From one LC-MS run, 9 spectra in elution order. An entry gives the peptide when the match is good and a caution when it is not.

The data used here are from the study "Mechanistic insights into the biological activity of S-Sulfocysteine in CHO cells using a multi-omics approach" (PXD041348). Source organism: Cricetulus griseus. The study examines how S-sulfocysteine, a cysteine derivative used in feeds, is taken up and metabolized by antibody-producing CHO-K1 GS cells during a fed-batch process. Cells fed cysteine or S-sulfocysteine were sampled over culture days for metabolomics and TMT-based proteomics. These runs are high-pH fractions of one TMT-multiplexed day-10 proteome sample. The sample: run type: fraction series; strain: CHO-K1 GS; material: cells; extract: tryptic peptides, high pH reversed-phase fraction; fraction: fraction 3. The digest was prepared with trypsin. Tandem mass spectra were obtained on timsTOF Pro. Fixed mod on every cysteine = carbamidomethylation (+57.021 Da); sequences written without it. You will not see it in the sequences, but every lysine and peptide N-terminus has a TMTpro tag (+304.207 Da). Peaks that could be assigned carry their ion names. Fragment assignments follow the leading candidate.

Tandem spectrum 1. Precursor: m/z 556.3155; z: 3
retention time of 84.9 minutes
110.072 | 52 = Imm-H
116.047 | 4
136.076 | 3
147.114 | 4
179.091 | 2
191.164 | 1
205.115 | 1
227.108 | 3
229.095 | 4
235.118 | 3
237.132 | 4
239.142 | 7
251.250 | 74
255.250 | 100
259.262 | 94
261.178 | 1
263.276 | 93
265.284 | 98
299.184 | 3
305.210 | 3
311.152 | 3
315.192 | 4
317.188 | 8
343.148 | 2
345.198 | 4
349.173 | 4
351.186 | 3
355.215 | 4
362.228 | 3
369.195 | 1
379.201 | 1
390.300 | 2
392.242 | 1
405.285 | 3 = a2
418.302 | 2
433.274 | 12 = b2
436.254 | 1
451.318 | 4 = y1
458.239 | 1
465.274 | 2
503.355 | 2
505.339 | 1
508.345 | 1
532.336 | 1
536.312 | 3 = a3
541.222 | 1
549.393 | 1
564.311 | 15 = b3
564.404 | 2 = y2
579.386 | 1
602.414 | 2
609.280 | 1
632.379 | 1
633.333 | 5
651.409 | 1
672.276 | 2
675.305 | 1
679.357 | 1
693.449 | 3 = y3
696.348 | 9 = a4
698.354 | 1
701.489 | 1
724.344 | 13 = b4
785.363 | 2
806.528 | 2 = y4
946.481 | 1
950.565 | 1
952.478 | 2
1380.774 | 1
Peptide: GAMCHLELK (very high, 99%)
Modified residues: only the fixed ones; Stretches of unproven order: G1-A2

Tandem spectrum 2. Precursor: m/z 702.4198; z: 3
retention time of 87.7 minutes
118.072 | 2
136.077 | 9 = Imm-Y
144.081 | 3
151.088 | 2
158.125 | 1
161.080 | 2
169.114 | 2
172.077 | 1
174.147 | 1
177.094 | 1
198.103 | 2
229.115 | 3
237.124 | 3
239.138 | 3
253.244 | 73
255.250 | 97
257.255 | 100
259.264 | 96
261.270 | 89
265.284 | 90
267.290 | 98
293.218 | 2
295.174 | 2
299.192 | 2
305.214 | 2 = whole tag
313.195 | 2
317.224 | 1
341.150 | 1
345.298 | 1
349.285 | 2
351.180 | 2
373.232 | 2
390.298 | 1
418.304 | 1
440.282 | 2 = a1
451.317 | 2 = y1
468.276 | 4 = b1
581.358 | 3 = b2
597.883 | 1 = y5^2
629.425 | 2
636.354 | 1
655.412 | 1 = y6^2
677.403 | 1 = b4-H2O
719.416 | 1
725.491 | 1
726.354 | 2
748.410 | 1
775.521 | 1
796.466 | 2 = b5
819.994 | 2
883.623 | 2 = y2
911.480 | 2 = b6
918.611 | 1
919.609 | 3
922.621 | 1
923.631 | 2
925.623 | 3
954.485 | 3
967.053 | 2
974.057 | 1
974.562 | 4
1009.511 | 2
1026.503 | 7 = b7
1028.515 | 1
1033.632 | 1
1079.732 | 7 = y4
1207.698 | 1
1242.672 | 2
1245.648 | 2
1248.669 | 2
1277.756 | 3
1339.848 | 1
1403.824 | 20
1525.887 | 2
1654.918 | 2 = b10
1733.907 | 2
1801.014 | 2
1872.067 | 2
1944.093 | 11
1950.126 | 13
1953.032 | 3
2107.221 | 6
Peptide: YLGGTDDPVKK (high, 90%)
Modified residues: only the fixed ones; Stretches of unproven order: G3-T5, P8-V9

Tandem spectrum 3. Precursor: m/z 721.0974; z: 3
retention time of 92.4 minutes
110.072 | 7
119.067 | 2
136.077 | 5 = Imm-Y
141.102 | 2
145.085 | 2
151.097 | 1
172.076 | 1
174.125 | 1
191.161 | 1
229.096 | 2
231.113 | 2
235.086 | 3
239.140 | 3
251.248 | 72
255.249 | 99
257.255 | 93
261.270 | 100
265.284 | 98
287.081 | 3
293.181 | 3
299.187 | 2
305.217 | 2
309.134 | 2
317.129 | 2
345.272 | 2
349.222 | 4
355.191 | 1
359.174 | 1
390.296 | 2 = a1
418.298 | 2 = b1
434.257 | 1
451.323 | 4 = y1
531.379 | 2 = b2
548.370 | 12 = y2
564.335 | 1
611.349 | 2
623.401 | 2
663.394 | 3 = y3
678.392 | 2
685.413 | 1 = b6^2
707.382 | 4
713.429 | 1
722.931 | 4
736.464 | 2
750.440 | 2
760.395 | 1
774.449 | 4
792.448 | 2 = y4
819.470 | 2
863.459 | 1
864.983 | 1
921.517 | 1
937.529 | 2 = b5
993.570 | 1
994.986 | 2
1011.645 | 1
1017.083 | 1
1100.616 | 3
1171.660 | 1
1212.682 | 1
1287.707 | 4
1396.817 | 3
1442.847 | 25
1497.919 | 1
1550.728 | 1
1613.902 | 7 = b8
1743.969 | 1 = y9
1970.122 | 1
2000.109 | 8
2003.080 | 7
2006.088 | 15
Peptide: LINEYKEDPK (high, 90%)
Modified residues: only the fixed ones; Protein: Proteasome adapter and scaffold protein ECM29 (Ecpas, A0A9J7JAL6); Stretches of unproven order: N3-Y5

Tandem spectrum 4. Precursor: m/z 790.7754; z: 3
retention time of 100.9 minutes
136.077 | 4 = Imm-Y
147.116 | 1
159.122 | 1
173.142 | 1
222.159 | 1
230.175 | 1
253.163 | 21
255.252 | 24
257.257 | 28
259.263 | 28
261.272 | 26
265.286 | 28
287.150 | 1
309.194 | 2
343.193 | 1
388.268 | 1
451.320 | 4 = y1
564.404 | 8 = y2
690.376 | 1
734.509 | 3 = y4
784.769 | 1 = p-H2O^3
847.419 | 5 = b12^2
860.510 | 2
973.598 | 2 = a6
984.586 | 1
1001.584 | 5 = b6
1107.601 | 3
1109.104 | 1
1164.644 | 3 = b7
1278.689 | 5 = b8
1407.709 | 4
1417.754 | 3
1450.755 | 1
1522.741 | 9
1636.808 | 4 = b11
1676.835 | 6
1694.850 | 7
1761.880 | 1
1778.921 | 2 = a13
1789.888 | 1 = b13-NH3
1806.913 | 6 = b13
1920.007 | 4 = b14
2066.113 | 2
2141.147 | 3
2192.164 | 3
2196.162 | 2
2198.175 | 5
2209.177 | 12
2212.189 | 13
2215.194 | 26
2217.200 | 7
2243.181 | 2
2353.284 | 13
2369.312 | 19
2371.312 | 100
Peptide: RGPCIIYNEDNGIIK (high, 90%)
Modified residues: only the fixed ones; Stretches of unproven order: R1-I6, E9-N11

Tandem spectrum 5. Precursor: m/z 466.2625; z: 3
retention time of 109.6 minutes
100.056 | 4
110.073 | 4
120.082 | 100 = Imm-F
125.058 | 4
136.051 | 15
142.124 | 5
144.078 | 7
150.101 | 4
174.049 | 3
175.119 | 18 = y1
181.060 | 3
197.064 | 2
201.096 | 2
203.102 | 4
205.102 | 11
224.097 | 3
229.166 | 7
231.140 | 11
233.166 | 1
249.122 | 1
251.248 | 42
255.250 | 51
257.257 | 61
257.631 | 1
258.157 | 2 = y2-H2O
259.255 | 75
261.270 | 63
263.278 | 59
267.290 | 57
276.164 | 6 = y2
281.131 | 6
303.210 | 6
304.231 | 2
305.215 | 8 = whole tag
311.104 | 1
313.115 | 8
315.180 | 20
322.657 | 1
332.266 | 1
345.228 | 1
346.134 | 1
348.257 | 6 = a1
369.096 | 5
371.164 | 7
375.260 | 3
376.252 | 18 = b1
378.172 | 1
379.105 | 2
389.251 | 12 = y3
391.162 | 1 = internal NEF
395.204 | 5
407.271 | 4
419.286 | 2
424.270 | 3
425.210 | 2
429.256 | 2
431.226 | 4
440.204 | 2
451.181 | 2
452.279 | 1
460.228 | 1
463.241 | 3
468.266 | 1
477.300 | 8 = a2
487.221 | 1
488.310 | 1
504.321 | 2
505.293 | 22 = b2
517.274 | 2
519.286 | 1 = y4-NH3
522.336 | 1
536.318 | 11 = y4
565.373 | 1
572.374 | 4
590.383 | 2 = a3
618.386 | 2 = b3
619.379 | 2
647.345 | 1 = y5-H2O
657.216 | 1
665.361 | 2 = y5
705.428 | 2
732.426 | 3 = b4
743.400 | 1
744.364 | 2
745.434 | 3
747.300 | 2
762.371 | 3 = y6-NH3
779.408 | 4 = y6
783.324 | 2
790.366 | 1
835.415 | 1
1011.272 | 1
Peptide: AELNEFLTR (very high, 99%)
Modified residues: only the fixed ones; Stretches of unproven order: none

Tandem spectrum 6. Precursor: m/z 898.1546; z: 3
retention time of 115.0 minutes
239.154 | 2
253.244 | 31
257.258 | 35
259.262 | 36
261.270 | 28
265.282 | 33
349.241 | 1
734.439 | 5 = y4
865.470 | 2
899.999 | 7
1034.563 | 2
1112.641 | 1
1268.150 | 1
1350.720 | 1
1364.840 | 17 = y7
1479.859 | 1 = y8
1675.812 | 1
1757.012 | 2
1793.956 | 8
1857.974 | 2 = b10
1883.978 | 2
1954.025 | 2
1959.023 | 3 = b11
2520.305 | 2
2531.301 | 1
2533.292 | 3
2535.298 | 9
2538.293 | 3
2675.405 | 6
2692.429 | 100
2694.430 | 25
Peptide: MCEIVFEDPKTPGEK (high, 90%)
Modified residues: only the fixed ones; Stretches of unproven order: M1-E7, P9-K10, P12-K15

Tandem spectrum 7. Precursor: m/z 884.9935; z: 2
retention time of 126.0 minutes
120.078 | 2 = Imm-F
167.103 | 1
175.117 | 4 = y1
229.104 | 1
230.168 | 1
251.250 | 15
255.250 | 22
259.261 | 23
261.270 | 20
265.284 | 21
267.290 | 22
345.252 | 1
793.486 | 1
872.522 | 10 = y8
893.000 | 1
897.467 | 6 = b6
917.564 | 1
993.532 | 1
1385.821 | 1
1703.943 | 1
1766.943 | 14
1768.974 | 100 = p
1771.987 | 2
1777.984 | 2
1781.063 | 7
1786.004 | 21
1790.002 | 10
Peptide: ASTAFDPSTVLLSR (low, 60%)

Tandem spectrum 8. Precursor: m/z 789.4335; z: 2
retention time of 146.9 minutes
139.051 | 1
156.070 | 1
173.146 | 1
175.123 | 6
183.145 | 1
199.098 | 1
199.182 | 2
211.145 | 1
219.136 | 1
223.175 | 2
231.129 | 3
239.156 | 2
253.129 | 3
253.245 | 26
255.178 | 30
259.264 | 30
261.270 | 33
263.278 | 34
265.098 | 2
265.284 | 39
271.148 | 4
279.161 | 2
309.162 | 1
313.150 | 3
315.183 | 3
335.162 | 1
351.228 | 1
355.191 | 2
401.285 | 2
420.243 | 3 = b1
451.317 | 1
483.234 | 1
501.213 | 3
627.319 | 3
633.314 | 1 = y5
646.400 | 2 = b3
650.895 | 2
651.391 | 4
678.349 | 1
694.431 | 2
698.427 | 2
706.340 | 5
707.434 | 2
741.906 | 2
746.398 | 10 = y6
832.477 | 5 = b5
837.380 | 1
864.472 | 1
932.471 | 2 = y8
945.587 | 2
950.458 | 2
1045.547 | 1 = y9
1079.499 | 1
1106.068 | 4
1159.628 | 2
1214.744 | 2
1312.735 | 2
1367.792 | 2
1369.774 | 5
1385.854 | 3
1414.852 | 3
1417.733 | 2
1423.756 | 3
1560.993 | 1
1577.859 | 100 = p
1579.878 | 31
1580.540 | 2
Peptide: DLLADLIGCQR (high, 90%)
Modified residues: only the fixed ones; Stretches of unproven order: A4-D5, I7-R11

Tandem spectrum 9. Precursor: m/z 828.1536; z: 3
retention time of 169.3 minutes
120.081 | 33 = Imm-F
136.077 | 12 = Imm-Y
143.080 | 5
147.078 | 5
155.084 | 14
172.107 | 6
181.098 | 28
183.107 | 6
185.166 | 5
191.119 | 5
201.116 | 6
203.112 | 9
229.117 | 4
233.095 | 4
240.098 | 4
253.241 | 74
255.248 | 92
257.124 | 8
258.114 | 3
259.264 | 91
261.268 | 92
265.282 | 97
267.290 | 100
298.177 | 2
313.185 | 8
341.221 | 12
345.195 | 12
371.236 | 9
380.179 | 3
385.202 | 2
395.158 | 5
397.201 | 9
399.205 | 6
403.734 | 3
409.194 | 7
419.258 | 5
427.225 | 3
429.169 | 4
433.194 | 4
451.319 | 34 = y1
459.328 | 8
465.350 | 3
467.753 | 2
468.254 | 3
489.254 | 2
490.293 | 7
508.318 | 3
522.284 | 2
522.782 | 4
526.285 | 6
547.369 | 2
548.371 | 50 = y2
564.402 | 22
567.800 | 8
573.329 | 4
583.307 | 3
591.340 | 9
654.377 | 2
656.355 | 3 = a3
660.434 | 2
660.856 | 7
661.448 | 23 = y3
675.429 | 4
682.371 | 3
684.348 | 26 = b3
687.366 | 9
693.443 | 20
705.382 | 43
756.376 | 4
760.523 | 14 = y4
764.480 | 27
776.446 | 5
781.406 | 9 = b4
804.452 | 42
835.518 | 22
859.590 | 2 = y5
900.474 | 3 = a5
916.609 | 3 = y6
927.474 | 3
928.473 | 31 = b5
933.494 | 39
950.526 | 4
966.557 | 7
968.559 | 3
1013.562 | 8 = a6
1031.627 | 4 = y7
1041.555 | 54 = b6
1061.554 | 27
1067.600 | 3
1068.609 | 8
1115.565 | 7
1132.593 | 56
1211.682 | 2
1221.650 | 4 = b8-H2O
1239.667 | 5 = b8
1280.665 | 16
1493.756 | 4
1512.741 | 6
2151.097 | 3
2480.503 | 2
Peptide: ESYPFLPTVIDGVVLPK (very high, 99%)
Modified residues: only the fixed ones; Stretches of unproven order: E1-Y3, P7-T8, V9-I10